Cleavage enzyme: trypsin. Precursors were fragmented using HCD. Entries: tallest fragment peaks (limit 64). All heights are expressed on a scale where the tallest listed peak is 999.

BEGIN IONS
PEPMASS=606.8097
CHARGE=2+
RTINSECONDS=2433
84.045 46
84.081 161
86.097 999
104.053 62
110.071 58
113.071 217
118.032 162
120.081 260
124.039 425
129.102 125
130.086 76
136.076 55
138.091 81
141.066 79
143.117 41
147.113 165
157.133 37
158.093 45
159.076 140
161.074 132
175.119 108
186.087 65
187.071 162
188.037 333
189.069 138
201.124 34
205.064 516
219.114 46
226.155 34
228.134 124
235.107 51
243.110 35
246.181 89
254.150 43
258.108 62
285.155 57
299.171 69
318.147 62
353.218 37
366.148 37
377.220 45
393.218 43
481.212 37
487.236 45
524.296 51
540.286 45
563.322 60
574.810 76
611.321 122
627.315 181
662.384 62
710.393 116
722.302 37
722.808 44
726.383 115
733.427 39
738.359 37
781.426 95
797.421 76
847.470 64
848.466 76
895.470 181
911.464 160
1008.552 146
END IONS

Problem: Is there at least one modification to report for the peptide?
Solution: Yes. What should be reported: oxidation on M2.

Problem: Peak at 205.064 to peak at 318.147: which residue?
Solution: Gap of 113.083 observed, consistent with residue mass 113.084 for leucine or isoleucine (L/I).

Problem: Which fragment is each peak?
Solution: 84.081 is Imm-K-NH3; 86.097 is Imm-L/I; 104.053 is Imm-M; 120.081 is Imm-F; 129.102 is y1-H2O; 130.086 is y1-NH3; 141.066 is b2-CH4SO; 147.113 is y1; 158.093 is internal-NA-CO; 186.087 is internal-NA; 205.064 is b2; 228.134 is internal-IN; 235.107 is internal-SF; 246.181 is y2; 254.150 is b3-CH4SO; 285.155 is internal-NAV; 299.171 is internal-INA; 318.147 is b3; 366.148 is internal-SFM; 377.220 is y3; 574.810 is p-CH4SO++; 611.321 is y5; 710.393 is y6; 781.426 is y7; 895.470 is y8; 1008.552 is y9

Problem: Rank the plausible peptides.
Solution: GM[Oxidation]INAVSFMVK
Estimated probability: 0.99